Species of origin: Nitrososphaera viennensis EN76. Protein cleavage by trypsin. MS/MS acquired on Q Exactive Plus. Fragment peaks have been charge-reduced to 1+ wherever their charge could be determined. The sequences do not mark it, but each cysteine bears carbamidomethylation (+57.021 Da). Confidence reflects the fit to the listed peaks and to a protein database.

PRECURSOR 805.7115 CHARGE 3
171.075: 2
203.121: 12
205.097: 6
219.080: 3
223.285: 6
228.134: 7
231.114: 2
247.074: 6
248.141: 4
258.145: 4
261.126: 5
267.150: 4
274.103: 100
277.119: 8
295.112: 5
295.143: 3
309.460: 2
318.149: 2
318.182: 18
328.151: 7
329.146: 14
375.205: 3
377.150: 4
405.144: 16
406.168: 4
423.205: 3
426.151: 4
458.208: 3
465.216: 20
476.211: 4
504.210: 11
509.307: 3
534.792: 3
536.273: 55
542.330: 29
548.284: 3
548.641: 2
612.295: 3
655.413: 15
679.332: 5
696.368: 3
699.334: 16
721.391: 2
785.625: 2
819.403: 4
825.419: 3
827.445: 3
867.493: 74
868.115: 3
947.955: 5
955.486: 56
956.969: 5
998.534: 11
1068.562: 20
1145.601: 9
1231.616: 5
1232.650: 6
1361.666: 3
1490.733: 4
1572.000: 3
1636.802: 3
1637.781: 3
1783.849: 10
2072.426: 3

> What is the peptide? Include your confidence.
{"TGDMVQFFEEYLGAKYPYEK": "firm"}

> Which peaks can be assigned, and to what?
203.121,internal MV-CO
219.080,internal DM-CO
228.134,internal VQ
231.114,internal MV
247.074,internal DM
258.145,y2-H2O+
267.150,internal FF-CO
274.103,b3+
277.119,internal FE
295.143,internal FF
375.205,internal VQF
377.150,a4+
405.144,b4+
423.205,internal QFF
504.210,b5+
534.792,y9++
536.273,y4+
699.334,y5+
827.445,y6+
947.955,y15-NH3++
955.486,y8+
1068.562,y9+
1231.616,y10+
1636.802,y13+
1783.849,y14+

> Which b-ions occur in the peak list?
b3, b4 and b5.